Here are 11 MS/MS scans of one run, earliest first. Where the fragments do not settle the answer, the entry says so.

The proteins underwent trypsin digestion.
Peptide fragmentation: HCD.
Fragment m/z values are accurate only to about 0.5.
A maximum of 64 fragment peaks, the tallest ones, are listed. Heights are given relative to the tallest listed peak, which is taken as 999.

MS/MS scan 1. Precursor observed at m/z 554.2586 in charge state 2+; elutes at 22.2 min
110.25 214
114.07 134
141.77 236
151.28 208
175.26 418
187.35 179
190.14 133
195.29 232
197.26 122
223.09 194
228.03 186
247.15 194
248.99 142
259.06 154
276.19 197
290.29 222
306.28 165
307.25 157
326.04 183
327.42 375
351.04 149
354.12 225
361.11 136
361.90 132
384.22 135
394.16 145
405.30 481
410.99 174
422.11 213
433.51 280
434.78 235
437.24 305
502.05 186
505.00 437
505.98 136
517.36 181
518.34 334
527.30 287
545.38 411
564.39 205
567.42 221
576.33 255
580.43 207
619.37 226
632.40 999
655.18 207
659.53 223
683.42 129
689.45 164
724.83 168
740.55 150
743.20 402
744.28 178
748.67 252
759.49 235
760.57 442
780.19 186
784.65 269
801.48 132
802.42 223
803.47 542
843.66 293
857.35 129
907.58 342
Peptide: unassigned

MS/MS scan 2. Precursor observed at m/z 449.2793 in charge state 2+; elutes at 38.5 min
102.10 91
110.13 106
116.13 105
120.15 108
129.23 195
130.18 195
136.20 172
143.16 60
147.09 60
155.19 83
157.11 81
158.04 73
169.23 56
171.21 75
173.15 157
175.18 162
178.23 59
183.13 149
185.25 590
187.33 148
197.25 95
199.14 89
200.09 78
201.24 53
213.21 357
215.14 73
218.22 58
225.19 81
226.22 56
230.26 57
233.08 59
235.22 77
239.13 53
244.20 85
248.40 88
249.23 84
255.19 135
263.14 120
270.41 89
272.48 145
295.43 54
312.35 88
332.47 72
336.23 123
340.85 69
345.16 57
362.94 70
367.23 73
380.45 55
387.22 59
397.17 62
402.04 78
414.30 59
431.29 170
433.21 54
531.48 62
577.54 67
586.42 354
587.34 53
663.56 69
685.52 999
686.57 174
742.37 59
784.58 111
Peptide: IVVSVQPR - 0.75
Marked peaks:
102.10 91 ?
110.13 106 ?
116.13 105 ?
120.15 108 ?
129.23 195 ?
130.18 195 ?
136.20 172 ?
143.16 60 ?
147.09 60 ?
155.19 83 ?
157.11 81 y1-H2O
158.04 73 ?
169.23 56 ?
171.21 75 ?
173.15 157 ?
175.18 162 y1
178.23 59 ?
183.13 149 ?
185.25 590 a2
187.33 148 ?
197.25 95 ?
199.14 89 ?
200.09 78 ?
201.24 53 ?
213.21 357 b2
215.14 73 ?
218.22 58 ?
225.19 81 ?
226.22 56 ?
230.26 57 ?
233.08 59 ?
235.22 77 ?
239.13 53 ?
244.20 85 ?
248.40 88 ?
249.23 84 ?
255.19 135 y2-NH3
263.14 120 ?
270.41 89 ?
272.48 145 ?
295.43 54 ?
312.35 88 b3
332.47 72 ?
336.23 123 ?
340.85 69 ?
345.16 57 ?
362.94 70 ?
367.23 73 ?
380.45 55 ?
387.22 59 ?
397.17 62 ?
402.04 78 ?
414.30 59 ?
431.29 170 ?
433.21 54 ?
531.48 62 ?
577.54 67 ?
586.42 354 y5
587.34 53 y5+i
663.56 69 ?
685.52 999 y6
686.57 174 y6+i
742.37 59 ?
784.58 111 y7

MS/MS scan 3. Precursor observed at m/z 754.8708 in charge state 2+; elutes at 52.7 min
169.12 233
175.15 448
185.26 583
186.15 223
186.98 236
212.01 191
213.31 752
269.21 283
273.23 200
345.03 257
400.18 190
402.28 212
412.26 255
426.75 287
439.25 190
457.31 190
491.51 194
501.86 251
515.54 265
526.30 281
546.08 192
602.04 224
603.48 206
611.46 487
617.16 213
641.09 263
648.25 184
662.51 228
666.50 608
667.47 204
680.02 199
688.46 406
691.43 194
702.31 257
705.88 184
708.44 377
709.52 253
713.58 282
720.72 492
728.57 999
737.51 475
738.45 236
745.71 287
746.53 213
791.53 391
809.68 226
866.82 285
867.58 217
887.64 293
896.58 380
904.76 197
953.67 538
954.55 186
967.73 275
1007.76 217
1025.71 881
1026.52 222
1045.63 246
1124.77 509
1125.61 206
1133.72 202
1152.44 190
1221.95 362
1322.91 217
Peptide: GETPGNSLSGAVTYR - 0.90
Marked peaks:
169.12 233 b2-H2O
175.15 448 y1
185.26 583 ?
186.15 223 ?
186.98 236 b2
212.01 191 ?
213.31 752 ?
269.21 283 ?
273.23 200 ?
345.03 257 ?
400.18 190 ?
402.28 212 ?
412.26 255 ?
426.75 287 ?
439.25 190 y3
457.31 190 ?
491.51 194 ?
501.86 251 ?
515.54 265 ?
526.30 281 ?
546.08 192 ?
602.04 224 ?
603.48 206 ?
611.46 487 y12^2
617.16 213 ?
641.09 263 ?
648.25 184 ?
662.51 228 ?
666.50 608 y6
667.47 204 y6+i
680.02 199 ?
688.46 406 ?
691.43 194 ?
702.31 257 ?
705.88 184 ?
708.44 377 ?
709.52 253 ?
713.58 282 ?
720.72 492 ?
728.57 999 ?
737.51 475 ?
738.45 236 ?
745.71 287 ?
746.53 213 ?
791.53 391 ?
809.68 226 ?
866.82 285 y8
867.58 217 ?
887.64 293 ?
896.58 380 ?
904.76 197 ?
953.67 538 y9
954.55 186 ?
967.73 275 ?
1007.76 217 ?
1025.71 881 ?
1026.52 222 ?
1045.63 246 ?
1124.77 509 y11
1125.61 206 y11+i
1133.72 202 ?
1152.44 190 ?
1221.95 362 y12
1322.91 217 y13

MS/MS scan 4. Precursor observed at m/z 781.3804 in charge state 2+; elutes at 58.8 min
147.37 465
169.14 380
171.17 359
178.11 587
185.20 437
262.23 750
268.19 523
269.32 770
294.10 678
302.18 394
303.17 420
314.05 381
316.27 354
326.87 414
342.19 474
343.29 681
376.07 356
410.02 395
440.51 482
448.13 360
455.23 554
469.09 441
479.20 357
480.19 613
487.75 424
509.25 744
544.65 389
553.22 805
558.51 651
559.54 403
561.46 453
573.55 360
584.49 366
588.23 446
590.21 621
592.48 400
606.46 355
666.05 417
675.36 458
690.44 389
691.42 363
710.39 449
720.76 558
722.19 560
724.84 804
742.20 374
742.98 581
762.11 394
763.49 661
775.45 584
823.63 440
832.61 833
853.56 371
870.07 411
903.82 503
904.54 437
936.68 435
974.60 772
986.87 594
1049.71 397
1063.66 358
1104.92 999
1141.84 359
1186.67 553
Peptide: unknown

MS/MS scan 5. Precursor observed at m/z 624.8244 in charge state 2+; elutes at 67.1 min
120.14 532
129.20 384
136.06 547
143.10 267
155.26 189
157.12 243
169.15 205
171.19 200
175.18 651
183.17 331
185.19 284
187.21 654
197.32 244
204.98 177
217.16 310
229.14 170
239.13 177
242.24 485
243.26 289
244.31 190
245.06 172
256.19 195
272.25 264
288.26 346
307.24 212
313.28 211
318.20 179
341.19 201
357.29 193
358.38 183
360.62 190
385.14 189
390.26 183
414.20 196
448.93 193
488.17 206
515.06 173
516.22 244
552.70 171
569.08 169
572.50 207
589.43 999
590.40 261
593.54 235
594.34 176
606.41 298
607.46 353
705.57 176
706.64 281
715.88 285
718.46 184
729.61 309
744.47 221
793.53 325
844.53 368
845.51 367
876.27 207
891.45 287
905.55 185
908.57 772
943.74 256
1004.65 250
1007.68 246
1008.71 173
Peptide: AGLVDGM(ox)PGFIR - 0.95
Marked peaks:
120.14 532 Imm-F
129.20 384 b2
136.06 547 ?
143.10 267 ?
155.26 189 ?
157.12 243 y1-H2O
169.15 205 ?
171.19 200 ?
175.18 651 y1
183.17 331 ?
185.19 284 ?
187.21 654 ?
197.32 244 ?
204.98 177 ?
217.16 310 ?
229.14 170 ?
239.13 177 ?
242.24 485 b3
243.26 289 ?
244.31 190 ?
245.06 172 ?
256.19 195 ?
272.25 264 ?
288.26 346 y2
307.24 212 ?
313.28 211 a4
318.20 179 ?
341.19 201 b4
357.29 193 ?
358.38 183 ?
360.62 190 ?
385.14 189 ?
390.26 183 ?
414.20 196 ?
448.93 193 ?
488.17 206 ?
515.06 173 ?
516.22 244 ?
552.70 171 ?
569.08 169 ?
572.50 207 ?
589.43 999 y5
590.40 261 y5+i
593.54 235 ?
594.34 176 ?
606.41 298 ?
607.46 353 ?
705.57 176 ?
706.64 281 ?
715.88 285 ?
718.46 184 ?
729.61 309 ?
744.47 221 ?
793.53 325 y7
844.53 368 ?
845.51 367 ?
876.27 207 ?
891.45 287 y8-NH3
905.55 185 ?
908.57 772 y8
943.74 256 ?
1004.65 250 ?
1007.68 246 y9
1008.71 173 y9+i

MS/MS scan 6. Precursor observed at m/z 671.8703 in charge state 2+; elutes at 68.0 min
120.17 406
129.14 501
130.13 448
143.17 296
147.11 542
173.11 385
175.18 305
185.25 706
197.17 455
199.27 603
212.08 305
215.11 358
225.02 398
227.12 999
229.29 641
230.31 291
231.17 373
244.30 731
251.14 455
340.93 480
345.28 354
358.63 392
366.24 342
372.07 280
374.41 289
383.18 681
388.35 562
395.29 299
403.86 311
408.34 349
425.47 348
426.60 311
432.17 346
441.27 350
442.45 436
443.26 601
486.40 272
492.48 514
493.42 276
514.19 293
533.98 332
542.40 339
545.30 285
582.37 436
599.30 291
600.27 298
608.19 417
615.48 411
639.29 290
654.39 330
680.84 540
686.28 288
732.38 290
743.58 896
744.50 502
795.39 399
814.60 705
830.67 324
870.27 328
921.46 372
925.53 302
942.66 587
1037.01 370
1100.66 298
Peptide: ELGTQAELLAAAR - 0.80
Marked peaks:
120.17 406 ?
129.14 501 ?
130.13 448 ?
143.17 296 ?
147.11 542 ?
173.11 385 ?
175.18 305 y1
185.25 706 ?
197.17 455 ?
199.27 603 ?
212.08 305 ?
215.11 358 a2
225.02 398 ?
227.12 999 ?
229.29 641 ?
230.31 291 ?
231.17 373 ?
244.30 731 ?
251.14 455 ?
340.93 480 ?
345.28 354 ?
358.63 392 ?
366.24 342 ?
372.07 280 ?
374.41 289 ?
383.18 681 ?
388.35 562 y4
395.29 299 ?
403.86 311 ?
408.34 349 ?
425.47 348 ?
426.60 311 ?
432.17 346 ?
441.27 350 ?
442.45 436 ?
443.26 601 ?
486.40 272 ?
492.48 514 ?
493.42 276 ?
514.19 293 ?
533.98 332 ?
542.40 339 ?
545.30 285 ?
582.37 436 ?
599.30 291 ?
600.27 298 b6
608.19 417 ?
615.48 411 ?
639.29 290 ?
654.39 330 ?
680.84 540 ?
686.28 288 ?
732.38 290 ?
743.58 896 y7
744.50 502 y7+i
795.39 399 ?
814.60 705 y8
830.67 324 ?
870.27 328 ?
921.46 372 ?
925.53 302 ?
942.66 587 y9
1037.01 370 ?
1100.66 298 y11

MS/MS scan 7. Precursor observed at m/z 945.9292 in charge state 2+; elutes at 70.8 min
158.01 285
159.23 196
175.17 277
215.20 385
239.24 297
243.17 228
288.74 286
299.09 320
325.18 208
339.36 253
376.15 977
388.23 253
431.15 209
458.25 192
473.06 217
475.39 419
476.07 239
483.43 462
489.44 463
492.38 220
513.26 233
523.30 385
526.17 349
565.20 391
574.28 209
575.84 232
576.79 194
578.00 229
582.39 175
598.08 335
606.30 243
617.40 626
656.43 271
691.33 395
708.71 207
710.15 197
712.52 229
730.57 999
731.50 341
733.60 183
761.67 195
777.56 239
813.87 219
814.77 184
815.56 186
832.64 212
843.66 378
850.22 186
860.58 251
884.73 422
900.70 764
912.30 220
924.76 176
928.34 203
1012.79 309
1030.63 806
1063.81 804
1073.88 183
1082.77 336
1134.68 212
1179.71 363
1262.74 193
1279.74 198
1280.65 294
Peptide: none found

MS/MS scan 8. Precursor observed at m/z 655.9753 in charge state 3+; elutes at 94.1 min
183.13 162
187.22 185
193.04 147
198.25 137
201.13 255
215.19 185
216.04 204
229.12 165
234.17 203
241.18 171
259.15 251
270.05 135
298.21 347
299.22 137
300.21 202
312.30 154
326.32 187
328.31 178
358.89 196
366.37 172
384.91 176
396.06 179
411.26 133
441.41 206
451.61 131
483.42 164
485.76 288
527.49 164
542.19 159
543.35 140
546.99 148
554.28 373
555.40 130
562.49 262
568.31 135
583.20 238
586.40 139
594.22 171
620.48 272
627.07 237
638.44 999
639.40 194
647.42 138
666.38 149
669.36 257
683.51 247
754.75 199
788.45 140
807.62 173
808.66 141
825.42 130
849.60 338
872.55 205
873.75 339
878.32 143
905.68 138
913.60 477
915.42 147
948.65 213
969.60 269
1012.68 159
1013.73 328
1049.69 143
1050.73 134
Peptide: QQLIEAAAEVDEDLM(ox)M(ox)K - 0.60
Marked peaks:
183.13 162 ?
187.22 185 ?
193.04 147 ?
198.25 137 ?
201.13 255 ?
215.19 185 ?
216.04 204 ?
229.12 165 ?
234.17 203 ?
241.18 171 ?
259.15 251 ?
270.05 135 ?
298.21 347 ?
299.22 137 ?
300.21 202 ?
312.30 154 ?
326.32 187 ?
328.31 178 ?
358.89 196 ?
366.37 172 ?
384.91 176 ?
396.06 179 ?
411.26 133 ?
441.41 206 y3
451.61 131 ?
483.42 164 b4
485.76 288 ?
527.49 164 b10^2
542.19 159 ?
543.35 140 ?
546.99 148 ?
554.28 373 y4
555.40 130 y4+i
562.49 262 ?
568.31 135 ?
583.20 238 ?
586.40 139 ?
594.22 171 ?
620.48 272 ?
627.07 237 ?
638.44 999 ?
639.40 194 ?
647.42 138 ?
666.38 149 ?
669.36 257 y5
683.51 247 b6
754.75 199 b7 or b14-H2O^2
788.45 140 ?
807.62 173 ?
808.66 141 ?
825.42 130 ?
849.60 338 ?
872.55 205 ?
873.75 339 ?
878.32 143 ?
905.68 138 ?
913.60 477 y7
915.42 147 ?
948.65 213 ?
969.60 269 ?
1012.68 159 y8
1013.73 328 ?
1049.69 143 ?
1050.73 134 ?

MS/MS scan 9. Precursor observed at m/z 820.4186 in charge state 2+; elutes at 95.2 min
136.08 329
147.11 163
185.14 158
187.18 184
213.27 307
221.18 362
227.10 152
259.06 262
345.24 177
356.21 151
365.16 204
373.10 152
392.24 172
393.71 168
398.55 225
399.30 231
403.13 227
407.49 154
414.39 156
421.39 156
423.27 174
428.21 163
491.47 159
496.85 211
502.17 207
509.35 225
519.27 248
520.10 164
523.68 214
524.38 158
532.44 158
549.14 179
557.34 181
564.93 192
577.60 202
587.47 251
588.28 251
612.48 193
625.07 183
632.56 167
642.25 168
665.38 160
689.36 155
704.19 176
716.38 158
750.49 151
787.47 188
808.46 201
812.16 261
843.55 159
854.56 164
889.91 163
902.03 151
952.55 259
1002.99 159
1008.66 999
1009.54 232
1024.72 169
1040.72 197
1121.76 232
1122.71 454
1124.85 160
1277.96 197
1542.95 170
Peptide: unassigned

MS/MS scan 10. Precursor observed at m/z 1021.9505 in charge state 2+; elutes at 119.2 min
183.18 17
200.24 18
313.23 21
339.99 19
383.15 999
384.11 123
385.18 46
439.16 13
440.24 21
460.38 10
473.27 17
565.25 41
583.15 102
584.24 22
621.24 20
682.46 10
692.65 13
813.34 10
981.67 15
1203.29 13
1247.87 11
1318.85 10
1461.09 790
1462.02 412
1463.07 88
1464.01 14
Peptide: no peptide assigned

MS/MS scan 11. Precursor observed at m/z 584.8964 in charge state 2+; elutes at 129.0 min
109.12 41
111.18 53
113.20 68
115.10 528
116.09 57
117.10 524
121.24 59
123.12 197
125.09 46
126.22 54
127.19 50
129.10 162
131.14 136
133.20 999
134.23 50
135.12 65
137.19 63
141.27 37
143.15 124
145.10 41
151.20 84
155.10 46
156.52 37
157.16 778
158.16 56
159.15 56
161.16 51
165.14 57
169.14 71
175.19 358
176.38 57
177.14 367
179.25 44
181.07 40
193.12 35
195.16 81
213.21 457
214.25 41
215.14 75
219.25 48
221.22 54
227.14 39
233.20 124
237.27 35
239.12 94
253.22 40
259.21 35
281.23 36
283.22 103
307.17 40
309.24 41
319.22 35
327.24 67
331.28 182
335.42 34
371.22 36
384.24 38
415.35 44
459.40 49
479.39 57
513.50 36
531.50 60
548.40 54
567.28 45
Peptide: no confident match